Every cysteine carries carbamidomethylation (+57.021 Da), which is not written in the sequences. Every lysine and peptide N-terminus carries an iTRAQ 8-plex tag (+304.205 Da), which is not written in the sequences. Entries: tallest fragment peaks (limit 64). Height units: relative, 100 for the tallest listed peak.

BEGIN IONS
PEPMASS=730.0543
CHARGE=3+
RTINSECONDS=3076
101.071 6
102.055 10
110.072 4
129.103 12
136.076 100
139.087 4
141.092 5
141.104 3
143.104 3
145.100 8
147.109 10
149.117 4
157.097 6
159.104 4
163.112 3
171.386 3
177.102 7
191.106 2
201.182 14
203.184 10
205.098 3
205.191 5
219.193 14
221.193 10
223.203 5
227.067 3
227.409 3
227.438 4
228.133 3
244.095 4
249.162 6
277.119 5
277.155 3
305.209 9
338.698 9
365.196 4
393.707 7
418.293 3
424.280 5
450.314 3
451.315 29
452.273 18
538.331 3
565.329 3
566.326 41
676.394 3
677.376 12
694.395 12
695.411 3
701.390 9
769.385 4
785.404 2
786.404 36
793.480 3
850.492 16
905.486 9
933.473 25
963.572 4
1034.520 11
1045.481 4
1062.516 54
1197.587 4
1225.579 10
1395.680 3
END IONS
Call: FNYGFEYLGVQDK - 0.99
Chemical formula: C89[13C]14H150N22[15N]2O28
Calculated monoisotopic mass: 2187.1462 Da
Error: -2.3 ppm
Explained intensity: 72%
Bonds covered: 10 of 12
Observed mass: 2187.141 Da
Residues the ladder does not order: Y3-G4, Q11-D12
Annotation: 451.315 is y1; 694.395 is y3; 850.492 is y5; 963.572 is y6; 452.273 is b1; 566.326 is b2; 786.404 is b4; 933.473 is b5; 1062.516 is b6; 1225.579 is b7; 1395.680 is b9; 676.394 is y3-H2O; 677.376 is y3-NH3; 338.698 is y3-H2O++; 769.385 is b4-NH3; 1045.481 is b6-NH3; 424.280 is a1; 538.331 is a2; 701.390 is a3; 1034.520 is a6; 1197.587 is a7; 129.103 is int. GV-CO; 157.097 is int. GV; 228.133 is int. VQ; 277.119 is int. FE; 277.155 is int. YL; 101.071 is Q immonium; 102.055 is E immonium; 136.076 is Y immonium; 305.209 is tag ion

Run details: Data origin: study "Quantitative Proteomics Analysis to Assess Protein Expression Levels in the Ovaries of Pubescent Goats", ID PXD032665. The sample was obtained from Capra hircus. The sample: strain: Anhui white goat; material: ovary; itraq mix: prepubertal and pubertal ovaries. Digestion enzyme: trypsin. Instrument = Q Exactive HF.